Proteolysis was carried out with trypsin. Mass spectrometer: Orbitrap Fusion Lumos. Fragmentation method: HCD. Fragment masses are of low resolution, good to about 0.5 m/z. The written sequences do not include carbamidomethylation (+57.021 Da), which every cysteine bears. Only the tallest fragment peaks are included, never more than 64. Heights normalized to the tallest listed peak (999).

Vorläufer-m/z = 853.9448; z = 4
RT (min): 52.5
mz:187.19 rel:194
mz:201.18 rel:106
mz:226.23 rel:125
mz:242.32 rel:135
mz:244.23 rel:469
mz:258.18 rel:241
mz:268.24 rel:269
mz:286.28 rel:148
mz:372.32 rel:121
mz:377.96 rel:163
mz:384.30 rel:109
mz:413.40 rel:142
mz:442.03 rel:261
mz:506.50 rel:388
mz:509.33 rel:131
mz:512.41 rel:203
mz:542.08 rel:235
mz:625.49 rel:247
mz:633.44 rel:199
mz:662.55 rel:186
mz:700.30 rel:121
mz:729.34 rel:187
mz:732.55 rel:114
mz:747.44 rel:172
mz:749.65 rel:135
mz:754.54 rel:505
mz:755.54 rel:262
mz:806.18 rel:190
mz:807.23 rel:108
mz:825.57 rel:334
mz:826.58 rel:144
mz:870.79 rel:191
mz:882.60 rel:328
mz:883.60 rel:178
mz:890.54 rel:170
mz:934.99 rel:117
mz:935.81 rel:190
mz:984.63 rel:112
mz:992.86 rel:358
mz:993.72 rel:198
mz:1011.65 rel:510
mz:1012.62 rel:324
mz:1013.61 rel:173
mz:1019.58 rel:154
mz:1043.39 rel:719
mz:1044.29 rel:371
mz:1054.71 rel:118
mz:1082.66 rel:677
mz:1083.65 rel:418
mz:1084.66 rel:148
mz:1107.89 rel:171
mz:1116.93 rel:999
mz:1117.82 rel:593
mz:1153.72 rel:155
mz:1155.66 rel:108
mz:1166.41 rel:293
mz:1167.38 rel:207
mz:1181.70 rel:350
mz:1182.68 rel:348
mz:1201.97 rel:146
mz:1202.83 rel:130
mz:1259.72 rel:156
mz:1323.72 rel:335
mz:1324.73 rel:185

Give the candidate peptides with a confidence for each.
  RVQQLEAGEAVFTDEELVERPEELCLKPK - 99%

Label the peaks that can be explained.
244.23 y2, 372.32 y3, 749.65 y12^2+, 806.18 y13^2+, 870.79 y14^2+, 934.99 y15^2+, 992.86 y16^2+, 1043.39 y17^2+, 1116.93 y18^2+, 1166.41 y19^2+, 1201.97 y20^2+, 384.30 b3, 512.41 b4, 625.49 b5, 754.54 b6, 377.96 b6^2+, 825.57 b7, 413.40 b7^2+, 882.60 b8, 442.03 b8^2+, 1011.65 b9, 506.50 b9^2+, 1082.66 b10, 542.08 b10^2+, 1181.70 b11, 226.23 y2-H2O, 1054.71 a10, 1153.72 a11, 755.54 b6 iso1, 826.58 b7 iso1, 883.60 b8 iso1, 1012.62 b9 iso1, 1083.65 b10 iso1

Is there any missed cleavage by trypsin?
Yes; the enzyme missed 1, after R1.

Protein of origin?
Uncharacterized protein (Tb11.39.0010, Q386X1), residues 256 to 284; the same sequence is also encoded elsewhere (other genes: 2).